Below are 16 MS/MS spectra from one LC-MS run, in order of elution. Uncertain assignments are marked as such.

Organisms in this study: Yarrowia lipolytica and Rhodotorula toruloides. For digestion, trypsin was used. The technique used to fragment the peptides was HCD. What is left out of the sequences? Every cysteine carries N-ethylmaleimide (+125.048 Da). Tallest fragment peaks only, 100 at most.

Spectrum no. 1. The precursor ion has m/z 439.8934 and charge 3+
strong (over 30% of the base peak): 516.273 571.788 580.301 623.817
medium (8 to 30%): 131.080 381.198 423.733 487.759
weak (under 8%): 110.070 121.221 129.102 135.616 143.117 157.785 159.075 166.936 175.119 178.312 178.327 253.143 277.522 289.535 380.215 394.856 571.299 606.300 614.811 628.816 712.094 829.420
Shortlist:
  ASQGQSSRPPFR [99%]
Fragment matches:
516.273 → y9^2+
580.301 → y10^2+
623.817 → y11^2+
571.788 → y10-NH3^2+
423.733 → y7^2+
131.080 → a2
487.759 → y8^2+
571.299 → y10-H2O^2+
175.119 → y1
614.811 → y11-H2O^2+
380.215 → y6^2+
159.075 → b2
829.420 → y7-NH3

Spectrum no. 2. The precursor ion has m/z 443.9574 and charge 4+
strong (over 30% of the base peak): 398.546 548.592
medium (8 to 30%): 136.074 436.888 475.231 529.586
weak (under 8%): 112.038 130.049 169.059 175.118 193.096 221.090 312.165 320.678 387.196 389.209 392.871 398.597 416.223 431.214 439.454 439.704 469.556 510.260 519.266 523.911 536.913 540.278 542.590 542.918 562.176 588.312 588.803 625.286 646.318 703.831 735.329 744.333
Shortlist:
  [+42.0106]-SGYDDPYRHPRPDR [95%]
Fragment matches:
548.592 → y13^3+
398.546 → y9^3+
475.231 → y11^3+
529.586 → y12^3+
436.888 → y10^3+
136.074 → imm(Y)
193.096 → int. GY-CO
439.454 → p-H2O^4+
588.803 → y9-NH3^2+
175.118 → y1
130.049 → b1
703.831 → y11-NH3^2+
320.678 → y5^2+
169.059 → b2-H2O
562.176 → b5-H2O
439.704 → p-NH3^4+
389.209 → y6^2+
540.278 → y8-NH3^2+
387.196 → y3
588.312 → y9-H2O^2+
646.318 → y10-NH3^2+
221.090 → int. GY
312.165 → y5-NH3^2+

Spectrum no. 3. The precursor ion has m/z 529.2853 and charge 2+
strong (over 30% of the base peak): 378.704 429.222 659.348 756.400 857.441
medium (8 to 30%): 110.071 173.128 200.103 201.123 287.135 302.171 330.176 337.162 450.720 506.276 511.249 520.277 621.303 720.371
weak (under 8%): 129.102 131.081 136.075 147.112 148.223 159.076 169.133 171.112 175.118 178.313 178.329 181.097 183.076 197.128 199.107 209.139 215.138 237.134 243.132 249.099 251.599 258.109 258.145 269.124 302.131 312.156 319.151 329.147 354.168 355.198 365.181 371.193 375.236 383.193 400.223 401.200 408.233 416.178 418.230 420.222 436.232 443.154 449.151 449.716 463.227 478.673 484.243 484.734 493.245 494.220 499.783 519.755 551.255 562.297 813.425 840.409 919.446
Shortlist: unidentified

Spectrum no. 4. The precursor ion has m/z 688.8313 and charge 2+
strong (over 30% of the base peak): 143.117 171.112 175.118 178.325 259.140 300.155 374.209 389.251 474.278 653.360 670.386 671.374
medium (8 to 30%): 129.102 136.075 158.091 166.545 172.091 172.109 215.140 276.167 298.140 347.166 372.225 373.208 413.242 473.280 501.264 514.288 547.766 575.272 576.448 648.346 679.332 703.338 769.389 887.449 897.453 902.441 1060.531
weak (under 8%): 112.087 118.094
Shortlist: unidentified

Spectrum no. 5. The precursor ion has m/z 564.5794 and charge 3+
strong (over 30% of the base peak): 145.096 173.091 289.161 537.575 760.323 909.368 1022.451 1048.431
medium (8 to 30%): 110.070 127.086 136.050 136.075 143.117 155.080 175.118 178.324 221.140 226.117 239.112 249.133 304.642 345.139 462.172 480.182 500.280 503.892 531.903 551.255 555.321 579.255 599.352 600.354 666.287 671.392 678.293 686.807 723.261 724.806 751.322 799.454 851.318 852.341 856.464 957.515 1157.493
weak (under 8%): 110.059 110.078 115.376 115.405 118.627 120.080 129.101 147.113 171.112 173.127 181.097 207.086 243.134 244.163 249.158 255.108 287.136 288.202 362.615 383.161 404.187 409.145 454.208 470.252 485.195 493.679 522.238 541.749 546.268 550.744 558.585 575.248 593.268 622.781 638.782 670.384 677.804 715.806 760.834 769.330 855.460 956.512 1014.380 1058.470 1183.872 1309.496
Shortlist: not identified

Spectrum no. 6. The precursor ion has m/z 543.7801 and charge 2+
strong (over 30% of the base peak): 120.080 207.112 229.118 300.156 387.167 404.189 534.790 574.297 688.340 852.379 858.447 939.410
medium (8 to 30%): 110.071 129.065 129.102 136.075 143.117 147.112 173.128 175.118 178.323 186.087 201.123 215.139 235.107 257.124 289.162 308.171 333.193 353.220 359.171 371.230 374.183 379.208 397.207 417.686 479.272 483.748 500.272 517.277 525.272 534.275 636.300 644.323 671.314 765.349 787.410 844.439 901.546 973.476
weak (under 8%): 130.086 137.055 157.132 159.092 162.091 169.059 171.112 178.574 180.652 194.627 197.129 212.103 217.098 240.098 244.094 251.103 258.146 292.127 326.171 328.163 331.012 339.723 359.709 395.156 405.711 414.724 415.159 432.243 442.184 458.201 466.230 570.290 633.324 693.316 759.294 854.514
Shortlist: unknown

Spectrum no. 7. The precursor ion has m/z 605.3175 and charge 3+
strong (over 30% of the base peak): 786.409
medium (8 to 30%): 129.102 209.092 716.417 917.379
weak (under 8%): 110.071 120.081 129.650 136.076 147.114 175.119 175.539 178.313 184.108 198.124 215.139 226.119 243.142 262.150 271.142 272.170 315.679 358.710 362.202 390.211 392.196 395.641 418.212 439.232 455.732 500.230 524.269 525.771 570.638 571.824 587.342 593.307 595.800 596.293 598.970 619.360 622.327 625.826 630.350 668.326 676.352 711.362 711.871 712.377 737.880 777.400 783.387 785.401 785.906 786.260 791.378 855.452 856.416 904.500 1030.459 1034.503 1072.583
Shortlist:
  NKPMRDPASTPSMLIR [90%]
Fragment matches:
786.409 → y14^2+
716.417 → y6
226.119 → b2-NH3
175.119 → y1
358.710 → y6^2+
777.400 → y14-H2O^2+
1072.583 → y10
619.360 → y5
904.500 → y8
500.230 → int. PMRD
737.880 → y13^2+
455.732 → b8^2+

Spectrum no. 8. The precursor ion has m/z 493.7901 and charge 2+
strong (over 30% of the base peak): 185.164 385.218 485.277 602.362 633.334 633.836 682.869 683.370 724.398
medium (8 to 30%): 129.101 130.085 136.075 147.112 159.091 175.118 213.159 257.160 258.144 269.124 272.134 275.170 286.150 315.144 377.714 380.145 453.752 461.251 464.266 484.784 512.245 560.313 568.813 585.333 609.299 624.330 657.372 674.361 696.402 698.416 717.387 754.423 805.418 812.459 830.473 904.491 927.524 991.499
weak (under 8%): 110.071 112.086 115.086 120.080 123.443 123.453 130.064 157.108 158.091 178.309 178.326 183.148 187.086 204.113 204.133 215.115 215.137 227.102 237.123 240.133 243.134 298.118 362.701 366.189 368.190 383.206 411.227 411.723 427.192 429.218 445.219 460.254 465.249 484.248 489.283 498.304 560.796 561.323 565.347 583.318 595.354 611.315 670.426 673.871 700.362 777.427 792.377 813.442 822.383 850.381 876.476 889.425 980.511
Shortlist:
  RLDLSIGGR [98%]
Fragment matches:
485.277 → p-NH3^2+
385.218 → b3
602.362 → y6
830.473 → y8
484.784 → p-H2O^2+
175.118 → y1
812.459 → b8
717.387 → y7
698.416 → b6
258.144 → int. SIG
272.134 → y3-NH3
585.333 → b5
498.304 → b4
158.091 → y1-NH3
157.108 → y1-H2O
240.133 → int. SIG-H2O
215.115 → y2-NH3
368.190 → b3-NH3
670.426 → a6
489.283 → y5
112.086 → imm(R-NH3)
813.442 → y8-NH3
700.362 → y7-NH3

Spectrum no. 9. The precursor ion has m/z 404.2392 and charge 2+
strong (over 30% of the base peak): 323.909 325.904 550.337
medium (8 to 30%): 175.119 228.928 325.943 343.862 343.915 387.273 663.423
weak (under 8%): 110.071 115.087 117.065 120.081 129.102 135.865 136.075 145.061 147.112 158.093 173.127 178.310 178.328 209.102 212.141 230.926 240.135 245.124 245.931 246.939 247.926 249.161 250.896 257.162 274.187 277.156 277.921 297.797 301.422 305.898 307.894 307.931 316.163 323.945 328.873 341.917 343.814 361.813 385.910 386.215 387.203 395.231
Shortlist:
  GSLYLVR [85%]
Fragment matches:
550.337 → y4
387.273 → y3
175.119 → y1
663.423 → y5
240.135 → b3-H2O
136.075 → imm(Y)
274.187 → y2
395.231 → p-H2O^2+
257.162 → y2-NH3
145.061 → b2
117.065 → a2
158.093 → y1-NH3

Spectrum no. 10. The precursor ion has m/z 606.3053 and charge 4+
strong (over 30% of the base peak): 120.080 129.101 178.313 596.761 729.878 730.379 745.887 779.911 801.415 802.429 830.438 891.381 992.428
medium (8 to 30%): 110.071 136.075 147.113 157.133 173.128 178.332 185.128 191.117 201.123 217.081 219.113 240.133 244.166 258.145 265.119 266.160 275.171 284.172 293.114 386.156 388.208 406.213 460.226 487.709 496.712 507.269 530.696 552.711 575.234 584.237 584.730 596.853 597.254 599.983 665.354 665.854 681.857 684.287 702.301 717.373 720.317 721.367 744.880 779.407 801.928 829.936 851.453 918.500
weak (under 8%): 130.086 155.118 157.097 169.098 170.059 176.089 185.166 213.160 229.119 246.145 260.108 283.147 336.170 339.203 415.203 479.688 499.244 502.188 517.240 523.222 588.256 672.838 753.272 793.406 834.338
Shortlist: none found

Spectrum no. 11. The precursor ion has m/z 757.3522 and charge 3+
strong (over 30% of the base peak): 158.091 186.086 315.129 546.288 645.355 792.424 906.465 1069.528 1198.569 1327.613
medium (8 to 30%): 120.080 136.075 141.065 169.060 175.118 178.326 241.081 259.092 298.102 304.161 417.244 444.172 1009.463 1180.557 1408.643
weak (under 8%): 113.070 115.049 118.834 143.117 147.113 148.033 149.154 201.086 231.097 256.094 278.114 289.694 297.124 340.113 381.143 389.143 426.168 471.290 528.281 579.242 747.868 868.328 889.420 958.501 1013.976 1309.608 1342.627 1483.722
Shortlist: unidentified

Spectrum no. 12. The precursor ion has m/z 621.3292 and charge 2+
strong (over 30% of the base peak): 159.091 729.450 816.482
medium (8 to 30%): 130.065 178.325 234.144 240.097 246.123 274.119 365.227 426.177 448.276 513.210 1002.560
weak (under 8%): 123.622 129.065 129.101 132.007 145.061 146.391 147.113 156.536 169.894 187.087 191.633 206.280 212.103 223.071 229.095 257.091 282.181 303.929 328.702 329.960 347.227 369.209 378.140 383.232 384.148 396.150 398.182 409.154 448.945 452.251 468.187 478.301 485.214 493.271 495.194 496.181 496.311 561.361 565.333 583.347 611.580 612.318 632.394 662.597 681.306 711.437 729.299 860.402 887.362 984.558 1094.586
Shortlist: none found

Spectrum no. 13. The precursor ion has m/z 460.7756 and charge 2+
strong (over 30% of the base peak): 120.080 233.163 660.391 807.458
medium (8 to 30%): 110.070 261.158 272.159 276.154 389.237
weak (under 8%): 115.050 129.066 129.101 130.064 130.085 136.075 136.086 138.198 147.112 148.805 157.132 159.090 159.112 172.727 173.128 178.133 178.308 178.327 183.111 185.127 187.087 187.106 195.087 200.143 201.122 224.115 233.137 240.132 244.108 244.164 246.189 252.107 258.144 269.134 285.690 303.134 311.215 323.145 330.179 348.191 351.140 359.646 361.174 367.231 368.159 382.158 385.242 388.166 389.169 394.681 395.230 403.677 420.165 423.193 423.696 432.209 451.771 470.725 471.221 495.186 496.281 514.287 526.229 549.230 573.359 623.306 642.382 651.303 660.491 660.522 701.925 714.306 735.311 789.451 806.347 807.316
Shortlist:
  LFSLALEK [90%]
Fragment matches:
660.391 → y6
233.163 → a2
807.458 → y7
120.080 → imm(F)
261.158 → b2
389.237 → y3
272.159 → int. SLA
276.154 → y2
789.451 → y7-H2O
147.112 → y1
573.359 → y5
157.132 → int. LA-CO
185.127 → int. LA
183.111 → int. SL-H2O
129.101 → y1-H2O
258.144 → y2-H2O
642.382 → y6-H2O
451.771 → p-H2O^2+
330.179 → b3-H2O
348.191 → b3
385.242 → int. SLAL
201.122 → int. SL
130.085 → y1-NH3
395.230 → y7-H2O^2+
173.128 → int. SL-CO

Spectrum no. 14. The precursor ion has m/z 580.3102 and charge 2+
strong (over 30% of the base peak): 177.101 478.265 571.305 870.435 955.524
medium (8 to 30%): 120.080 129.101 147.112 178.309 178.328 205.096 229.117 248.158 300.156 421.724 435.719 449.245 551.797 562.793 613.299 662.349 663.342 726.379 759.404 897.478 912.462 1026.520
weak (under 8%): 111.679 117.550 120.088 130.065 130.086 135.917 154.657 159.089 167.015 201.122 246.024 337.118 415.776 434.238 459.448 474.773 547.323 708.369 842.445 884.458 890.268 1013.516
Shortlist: unknown

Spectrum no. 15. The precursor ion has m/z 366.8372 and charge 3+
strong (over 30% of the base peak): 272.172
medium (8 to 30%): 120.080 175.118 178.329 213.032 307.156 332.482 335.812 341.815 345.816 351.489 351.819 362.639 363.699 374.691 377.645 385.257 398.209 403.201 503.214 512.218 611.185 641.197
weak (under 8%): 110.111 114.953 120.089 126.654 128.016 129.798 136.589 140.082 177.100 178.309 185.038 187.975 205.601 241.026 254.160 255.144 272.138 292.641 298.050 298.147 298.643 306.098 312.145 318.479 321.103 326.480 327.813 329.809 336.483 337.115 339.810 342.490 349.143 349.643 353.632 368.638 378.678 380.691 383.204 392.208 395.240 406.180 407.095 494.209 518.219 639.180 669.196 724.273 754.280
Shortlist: unidentified

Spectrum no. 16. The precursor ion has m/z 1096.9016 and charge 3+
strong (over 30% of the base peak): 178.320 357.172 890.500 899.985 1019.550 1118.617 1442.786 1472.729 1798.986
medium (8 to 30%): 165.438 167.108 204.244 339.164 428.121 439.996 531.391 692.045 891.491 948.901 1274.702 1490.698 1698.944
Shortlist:
  YSYPHSVAAVAGTSVPTGTPAGVVEPAFISLSR [60%]
Fragment matches:
1442.786 → y14
899.985 → y18^2+
890.500 → y8
1118.617 → y10
1019.550 → y9
1472.729 → b15-H2O
357.172 → int. PTGT
1798.986 → y18
1490.698 → b15
1274.702 → y12
891.491 → y18-NH3^2+